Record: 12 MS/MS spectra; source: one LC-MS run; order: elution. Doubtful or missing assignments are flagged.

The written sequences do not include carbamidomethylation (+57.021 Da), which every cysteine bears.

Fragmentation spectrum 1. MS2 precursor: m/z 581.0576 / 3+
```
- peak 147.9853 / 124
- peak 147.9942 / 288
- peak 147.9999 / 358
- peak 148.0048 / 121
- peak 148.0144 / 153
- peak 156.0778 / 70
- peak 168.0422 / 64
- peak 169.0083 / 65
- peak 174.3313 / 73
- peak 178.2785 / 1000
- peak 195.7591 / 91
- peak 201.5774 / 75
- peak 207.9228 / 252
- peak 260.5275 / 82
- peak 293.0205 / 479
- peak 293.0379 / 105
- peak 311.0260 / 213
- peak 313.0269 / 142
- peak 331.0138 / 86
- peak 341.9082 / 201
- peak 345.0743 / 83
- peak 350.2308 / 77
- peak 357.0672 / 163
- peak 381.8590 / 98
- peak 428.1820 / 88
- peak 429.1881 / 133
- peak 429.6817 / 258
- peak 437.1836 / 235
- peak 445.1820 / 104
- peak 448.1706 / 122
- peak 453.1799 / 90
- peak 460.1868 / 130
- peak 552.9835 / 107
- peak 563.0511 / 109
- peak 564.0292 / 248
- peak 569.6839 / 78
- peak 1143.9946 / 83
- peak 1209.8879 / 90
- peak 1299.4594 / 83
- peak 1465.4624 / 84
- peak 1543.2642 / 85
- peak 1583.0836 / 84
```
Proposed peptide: not identified
Observed mass: 1740.151 Da

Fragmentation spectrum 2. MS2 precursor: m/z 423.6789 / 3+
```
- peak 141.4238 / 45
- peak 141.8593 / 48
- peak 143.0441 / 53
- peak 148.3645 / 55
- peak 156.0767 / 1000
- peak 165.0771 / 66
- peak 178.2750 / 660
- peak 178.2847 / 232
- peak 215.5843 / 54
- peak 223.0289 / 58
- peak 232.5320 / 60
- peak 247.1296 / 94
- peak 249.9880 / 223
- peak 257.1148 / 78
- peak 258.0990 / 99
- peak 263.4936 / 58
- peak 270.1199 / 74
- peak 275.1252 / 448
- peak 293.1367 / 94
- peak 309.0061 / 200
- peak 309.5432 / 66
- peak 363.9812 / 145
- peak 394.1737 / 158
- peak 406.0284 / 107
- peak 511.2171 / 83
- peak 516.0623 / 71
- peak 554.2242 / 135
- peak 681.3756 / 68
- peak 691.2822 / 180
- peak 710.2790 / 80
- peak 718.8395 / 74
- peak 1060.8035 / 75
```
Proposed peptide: no confident match
Observed mass: 1268.015 Da

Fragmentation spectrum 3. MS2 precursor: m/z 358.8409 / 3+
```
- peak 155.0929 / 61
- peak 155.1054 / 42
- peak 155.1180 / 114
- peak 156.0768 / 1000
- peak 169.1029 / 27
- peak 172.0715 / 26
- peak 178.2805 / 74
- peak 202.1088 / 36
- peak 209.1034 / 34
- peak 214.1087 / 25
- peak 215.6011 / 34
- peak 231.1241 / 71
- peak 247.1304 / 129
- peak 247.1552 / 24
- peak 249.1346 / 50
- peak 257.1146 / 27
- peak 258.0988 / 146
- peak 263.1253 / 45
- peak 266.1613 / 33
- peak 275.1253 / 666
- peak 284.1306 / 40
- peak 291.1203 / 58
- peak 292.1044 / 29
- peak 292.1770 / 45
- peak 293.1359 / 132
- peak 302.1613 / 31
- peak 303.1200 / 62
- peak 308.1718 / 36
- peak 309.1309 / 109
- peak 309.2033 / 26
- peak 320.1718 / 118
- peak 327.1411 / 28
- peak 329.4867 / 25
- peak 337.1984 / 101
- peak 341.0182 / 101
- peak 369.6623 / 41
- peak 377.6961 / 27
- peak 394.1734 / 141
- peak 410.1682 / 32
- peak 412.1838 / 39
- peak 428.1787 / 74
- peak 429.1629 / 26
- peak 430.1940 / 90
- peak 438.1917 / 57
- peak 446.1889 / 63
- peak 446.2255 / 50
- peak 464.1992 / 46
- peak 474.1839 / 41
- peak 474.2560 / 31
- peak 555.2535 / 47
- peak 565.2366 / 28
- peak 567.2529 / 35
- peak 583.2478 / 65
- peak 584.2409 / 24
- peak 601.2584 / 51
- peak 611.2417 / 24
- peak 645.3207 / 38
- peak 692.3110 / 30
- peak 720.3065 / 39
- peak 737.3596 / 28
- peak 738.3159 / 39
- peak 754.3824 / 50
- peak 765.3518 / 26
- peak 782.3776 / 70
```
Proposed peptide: unknown
Observed mass: 1073.501 Da

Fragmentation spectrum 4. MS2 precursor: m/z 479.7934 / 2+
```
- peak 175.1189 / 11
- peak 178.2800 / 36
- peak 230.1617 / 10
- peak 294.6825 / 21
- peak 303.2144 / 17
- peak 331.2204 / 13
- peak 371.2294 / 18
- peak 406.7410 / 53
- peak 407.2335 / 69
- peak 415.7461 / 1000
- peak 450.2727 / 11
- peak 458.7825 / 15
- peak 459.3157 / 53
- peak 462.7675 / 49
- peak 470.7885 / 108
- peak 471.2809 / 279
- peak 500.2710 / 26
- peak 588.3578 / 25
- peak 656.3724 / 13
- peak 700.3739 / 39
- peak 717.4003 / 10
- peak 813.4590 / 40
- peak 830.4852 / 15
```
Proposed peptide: KLEERRK
Posterior probability: 0.95
Not ruled out: none
Mods: none
Cleavages seen: 6 of 6
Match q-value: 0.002
Observed mass: 957.572 Da
Annotated peaks: y6++ (415.7461), precursor-NH3++ (471.2809), precursor-H2O++ (470.7885), y6-NH3++ (407.2335), y3 (459.3157), b6++ (406.7410), y6-NH3 (813.4590), y5-NH3 (700.3739), b4 (500.2710), y4 (588.3578), y4++ (294.6825), b3 (371.2294), y2 (303.2144), y6 (830.4852), b5 (656.3724), y5 (717.4003)

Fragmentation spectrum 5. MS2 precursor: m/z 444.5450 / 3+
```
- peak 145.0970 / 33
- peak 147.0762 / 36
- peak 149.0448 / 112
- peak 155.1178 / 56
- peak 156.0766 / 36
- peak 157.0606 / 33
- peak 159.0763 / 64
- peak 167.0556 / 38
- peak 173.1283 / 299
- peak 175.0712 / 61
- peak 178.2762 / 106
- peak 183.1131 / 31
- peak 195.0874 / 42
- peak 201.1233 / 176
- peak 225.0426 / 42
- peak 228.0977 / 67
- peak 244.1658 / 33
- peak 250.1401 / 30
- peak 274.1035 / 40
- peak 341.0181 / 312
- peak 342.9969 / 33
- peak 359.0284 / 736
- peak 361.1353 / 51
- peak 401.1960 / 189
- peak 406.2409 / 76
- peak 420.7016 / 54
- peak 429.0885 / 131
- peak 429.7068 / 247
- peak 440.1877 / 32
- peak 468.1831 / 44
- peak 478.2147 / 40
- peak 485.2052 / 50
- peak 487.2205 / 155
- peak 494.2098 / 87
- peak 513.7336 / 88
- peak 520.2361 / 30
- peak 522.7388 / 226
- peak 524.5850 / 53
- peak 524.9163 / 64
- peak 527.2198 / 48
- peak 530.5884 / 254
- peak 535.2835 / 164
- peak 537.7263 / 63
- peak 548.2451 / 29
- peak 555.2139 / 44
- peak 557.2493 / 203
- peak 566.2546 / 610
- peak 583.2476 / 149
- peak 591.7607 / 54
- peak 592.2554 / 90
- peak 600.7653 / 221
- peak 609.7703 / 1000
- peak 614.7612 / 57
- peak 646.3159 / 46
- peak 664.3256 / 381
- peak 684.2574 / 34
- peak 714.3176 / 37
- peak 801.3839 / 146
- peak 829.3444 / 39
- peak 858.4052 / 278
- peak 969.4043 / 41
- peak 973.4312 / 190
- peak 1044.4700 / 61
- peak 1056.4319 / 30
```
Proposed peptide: unassigned
Observed mass: 1330.613 Da

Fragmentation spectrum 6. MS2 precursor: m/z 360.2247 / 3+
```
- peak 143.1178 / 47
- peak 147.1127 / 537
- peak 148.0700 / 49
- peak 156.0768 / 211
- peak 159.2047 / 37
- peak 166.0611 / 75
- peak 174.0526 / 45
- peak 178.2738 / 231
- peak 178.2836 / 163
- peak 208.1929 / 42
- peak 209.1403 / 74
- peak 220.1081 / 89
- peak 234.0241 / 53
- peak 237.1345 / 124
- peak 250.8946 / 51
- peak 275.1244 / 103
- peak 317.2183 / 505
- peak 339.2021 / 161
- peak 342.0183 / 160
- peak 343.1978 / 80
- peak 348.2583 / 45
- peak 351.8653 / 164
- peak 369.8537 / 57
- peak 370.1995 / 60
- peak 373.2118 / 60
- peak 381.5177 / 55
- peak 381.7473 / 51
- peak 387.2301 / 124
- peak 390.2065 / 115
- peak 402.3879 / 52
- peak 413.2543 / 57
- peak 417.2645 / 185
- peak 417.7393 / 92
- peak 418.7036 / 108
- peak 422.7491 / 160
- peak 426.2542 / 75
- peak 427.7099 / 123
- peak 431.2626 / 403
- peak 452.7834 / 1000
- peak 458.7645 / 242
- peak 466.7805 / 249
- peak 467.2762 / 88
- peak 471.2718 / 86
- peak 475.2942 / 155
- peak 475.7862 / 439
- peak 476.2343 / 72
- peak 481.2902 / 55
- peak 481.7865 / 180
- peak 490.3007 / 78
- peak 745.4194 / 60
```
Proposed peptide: unidentified
Observed mass: 1077.652 Da

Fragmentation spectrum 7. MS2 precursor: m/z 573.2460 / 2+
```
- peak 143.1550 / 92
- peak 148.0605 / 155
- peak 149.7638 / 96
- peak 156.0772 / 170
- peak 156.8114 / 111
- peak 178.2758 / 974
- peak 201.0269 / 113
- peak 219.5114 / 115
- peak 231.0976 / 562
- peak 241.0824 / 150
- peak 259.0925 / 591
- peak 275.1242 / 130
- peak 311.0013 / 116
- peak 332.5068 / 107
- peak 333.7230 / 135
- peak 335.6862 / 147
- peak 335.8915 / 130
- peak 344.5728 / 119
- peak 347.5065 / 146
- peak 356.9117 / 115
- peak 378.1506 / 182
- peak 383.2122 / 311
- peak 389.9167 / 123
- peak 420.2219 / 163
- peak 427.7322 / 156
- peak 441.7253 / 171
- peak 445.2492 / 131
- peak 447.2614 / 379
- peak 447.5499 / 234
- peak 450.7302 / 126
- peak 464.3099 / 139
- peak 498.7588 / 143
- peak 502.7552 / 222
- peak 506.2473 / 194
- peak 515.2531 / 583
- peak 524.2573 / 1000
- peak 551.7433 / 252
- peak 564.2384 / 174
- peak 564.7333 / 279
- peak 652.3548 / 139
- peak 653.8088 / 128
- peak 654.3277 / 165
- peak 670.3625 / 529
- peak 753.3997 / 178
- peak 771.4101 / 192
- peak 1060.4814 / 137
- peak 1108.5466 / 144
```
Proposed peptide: none found
Observed mass: 1144.477 Da

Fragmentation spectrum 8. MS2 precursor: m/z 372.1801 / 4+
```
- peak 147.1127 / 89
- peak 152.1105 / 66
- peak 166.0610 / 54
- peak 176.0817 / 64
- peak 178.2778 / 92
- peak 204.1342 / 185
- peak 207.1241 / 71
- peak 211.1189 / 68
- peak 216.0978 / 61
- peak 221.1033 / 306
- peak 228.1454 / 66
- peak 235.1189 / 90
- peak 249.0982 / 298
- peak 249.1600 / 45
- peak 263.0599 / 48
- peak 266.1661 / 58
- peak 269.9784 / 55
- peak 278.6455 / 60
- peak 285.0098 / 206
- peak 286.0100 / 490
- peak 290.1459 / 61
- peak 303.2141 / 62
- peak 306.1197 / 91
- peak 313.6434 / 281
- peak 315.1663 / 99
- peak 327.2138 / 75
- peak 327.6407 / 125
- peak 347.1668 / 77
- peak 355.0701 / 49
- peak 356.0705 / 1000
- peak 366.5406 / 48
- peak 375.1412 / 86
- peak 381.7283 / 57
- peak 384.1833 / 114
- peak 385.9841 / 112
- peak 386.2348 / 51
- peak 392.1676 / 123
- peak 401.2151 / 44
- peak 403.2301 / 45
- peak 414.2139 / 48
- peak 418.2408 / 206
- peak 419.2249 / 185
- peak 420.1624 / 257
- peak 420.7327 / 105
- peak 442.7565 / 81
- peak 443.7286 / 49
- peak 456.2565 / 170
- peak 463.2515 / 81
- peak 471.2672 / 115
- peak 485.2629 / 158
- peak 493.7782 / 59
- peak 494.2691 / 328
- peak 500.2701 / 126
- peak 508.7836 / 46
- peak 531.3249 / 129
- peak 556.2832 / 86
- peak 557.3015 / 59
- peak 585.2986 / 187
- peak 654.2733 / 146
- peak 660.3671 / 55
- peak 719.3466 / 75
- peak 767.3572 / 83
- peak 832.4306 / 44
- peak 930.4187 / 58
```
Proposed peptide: [Gln->pyro-Glu]-QHGNPHLYHSQGK
Posterior probability: 0.99
Not ruled out: none
Mods: cyclisation to pyroglutamate on the N-terminus
Cleavages seen: 9 of 12
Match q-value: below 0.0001
Protein's organism: Homo sapiens
Observed mass: 1484.691 Da
Annotated peaks: a2 (221.1033), b2 (249.0982), b4 (420.1624), y2 (204.1342), y4 (419.2249), b6 (654.2733), b6++ (327.6407), a4 (392.1676), b7++ (384.1833), y3-NH3 (315.1663), b3 (306.1197), y1 (147.1127), y5 (556.2832), b7 (767.3572), y6 (719.3466), y5++ (278.6455), b8 (930.4187), internal HLY (414.2139), y4-H2O (401.2151), y7 (832.4306)
Probably co-isolated: ARVEELDRK, 3+, precursor 372.55. Ions: b2 (228.1454), y2 (303.2141), b3 (327.2138), y3 (418.2408), b4 (456.2565), y4 (531.3249), b5 (585.2986), y5 (660.3671)

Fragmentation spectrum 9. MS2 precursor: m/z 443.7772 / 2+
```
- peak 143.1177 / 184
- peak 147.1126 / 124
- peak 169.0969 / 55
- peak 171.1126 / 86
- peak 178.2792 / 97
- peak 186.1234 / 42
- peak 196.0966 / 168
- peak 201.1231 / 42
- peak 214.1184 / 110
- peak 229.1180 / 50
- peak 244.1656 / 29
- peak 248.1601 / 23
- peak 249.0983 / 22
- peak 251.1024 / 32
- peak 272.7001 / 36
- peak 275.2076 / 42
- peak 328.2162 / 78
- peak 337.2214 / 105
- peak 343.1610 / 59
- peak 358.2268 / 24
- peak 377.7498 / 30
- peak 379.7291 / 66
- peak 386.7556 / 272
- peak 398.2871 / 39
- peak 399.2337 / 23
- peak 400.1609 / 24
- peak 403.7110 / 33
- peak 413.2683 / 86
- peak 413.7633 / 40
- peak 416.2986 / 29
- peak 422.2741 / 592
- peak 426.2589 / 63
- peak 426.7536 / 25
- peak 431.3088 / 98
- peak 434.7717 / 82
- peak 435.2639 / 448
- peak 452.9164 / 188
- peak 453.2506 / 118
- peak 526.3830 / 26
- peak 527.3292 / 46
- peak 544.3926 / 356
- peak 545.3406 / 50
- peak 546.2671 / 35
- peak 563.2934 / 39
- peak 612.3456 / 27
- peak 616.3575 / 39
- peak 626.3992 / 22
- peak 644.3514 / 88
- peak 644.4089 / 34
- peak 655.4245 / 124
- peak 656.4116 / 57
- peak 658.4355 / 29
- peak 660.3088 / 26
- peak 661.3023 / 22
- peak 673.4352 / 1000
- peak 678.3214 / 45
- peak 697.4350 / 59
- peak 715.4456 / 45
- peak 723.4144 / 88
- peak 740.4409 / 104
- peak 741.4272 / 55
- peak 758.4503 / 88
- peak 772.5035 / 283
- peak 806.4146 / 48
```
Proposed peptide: NVELRKK
Posterior probability: 0.90
Not ruled out: none
Mods: none
Cleavages seen: 6 of 6
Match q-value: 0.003
Observed mass: 885.540 Da
Annotated peaks: y5 (673.4352), precursor-NH3++ (435.2639), y4 (544.3926), y6 (772.5035), y6++ (386.7556), y5-H2O (655.4245), y1 (147.1126), b2 (214.1184), y5++ (337.2214), b6 (740.4409), y3 (431.3088), b6-NH3 (723.4144), precursor-H2O++ (434.7717), y5-H2O++ (328.2162), b3 (343.1610), y5-NH3 (656.4116), internal VE (229.1180), internal ELRK (527.3292), y2 (275.2076), internal VE-CO (201.1231), a2 (186.1234), internal LRK (398.2871), y4++ (272.7001), y6-H2O++ (377.7498), b5 (612.3456), y4-H2O (526.3830), internal ELR (399.2337)

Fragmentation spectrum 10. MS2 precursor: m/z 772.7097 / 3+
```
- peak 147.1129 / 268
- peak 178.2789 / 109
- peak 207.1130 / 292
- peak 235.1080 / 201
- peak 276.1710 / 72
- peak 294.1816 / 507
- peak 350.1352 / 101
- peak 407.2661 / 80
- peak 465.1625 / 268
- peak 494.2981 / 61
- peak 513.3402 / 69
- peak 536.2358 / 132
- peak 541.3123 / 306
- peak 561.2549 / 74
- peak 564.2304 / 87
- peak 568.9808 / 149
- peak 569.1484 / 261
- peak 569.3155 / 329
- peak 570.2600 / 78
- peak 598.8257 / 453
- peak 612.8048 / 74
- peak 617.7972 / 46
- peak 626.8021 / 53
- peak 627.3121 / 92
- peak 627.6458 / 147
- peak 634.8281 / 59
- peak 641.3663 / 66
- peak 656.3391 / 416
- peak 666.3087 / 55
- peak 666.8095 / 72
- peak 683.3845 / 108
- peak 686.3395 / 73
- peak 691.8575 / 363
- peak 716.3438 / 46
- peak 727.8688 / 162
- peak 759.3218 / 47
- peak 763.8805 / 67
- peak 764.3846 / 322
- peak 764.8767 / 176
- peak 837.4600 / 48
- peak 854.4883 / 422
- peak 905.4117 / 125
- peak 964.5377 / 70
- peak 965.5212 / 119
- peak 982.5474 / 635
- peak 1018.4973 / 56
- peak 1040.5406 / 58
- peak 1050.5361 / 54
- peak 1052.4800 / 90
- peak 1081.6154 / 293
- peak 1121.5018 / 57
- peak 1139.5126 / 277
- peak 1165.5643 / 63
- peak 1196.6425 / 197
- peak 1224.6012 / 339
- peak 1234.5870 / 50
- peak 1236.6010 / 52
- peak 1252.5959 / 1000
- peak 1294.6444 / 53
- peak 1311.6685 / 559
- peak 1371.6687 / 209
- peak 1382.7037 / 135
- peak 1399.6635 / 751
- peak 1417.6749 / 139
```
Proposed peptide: not identified
Observed mass: 2315.107 Da

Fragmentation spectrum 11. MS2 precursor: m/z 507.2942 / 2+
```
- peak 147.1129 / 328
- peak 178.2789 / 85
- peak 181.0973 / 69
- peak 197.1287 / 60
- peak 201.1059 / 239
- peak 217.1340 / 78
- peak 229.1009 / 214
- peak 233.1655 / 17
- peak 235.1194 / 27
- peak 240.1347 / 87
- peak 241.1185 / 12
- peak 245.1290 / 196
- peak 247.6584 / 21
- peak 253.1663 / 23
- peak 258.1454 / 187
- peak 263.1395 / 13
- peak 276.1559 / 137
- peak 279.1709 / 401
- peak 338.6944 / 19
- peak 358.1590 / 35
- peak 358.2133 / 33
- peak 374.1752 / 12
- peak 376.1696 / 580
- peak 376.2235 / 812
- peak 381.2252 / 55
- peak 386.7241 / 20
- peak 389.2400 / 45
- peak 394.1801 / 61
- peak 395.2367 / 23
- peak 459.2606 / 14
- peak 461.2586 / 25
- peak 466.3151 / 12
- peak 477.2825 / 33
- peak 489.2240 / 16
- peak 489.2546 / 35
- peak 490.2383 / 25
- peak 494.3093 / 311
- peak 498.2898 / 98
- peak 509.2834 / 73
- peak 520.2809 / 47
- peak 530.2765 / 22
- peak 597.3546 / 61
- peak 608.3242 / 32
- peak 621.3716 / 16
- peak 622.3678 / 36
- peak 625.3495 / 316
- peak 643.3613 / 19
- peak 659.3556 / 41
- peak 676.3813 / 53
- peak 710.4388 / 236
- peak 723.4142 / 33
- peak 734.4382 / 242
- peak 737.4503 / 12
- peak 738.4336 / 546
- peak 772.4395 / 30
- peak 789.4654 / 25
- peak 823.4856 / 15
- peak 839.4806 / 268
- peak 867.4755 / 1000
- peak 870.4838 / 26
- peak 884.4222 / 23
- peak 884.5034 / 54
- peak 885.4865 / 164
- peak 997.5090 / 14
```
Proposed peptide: [Gln->pyro-Glu]-QILRMLEK
Posterior probability: 0.99
Not ruled out: none
Mods: cyclisation to pyroglutamate on the N-terminus
Cleavages seen: 6 of 7
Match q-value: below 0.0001
Observed mass: 1012.574 Da
Annotated peaks: b7 (867.4755), b6 (738.4336), y1 (147.1129), b5 (625.3495), b4 (494.3093), a7 (839.4806), a6 (710.4388), y2-H2O (258.1454), y2 (276.1559), precursor-H2O++ (498.2898), a5 (597.3546), a2 (197.1287), y5 (676.3813), y4 (520.2809), y3 (389.2400), y5-NH3 (659.3556), b4-NH3 (477.2825), b5-NH3 (608.3242), y6-NH3 (772.4395), y6 (789.4654), y6++ (395.2367), internal RMLE (530.2765), b4++ (247.6584), y6-NH3++ (386.7241), y5++ (338.6944), a4 (466.3151), internal MLE (374.1752)

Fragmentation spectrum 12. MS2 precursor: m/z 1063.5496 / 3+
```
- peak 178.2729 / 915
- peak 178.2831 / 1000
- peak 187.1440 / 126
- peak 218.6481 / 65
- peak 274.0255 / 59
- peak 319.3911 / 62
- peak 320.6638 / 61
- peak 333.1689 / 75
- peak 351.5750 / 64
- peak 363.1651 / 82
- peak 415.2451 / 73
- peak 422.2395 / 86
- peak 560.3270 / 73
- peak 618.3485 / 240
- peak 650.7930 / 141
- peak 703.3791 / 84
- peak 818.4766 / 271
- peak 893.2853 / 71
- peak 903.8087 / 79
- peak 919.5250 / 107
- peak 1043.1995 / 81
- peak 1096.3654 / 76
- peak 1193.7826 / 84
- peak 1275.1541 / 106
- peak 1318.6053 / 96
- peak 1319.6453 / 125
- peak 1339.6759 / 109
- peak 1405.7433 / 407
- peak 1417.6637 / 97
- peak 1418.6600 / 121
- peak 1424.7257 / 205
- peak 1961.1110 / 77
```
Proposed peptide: unidentified
Observed mass: 3187.627 Da

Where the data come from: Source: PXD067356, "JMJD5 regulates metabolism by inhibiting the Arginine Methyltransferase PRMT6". Species in the dataset: Homo sapiens and Mus musculus. The enzyme used for digestion was trypsin. Which instrument and fragmentation? Orbitrap Fusion Lumos and HCD.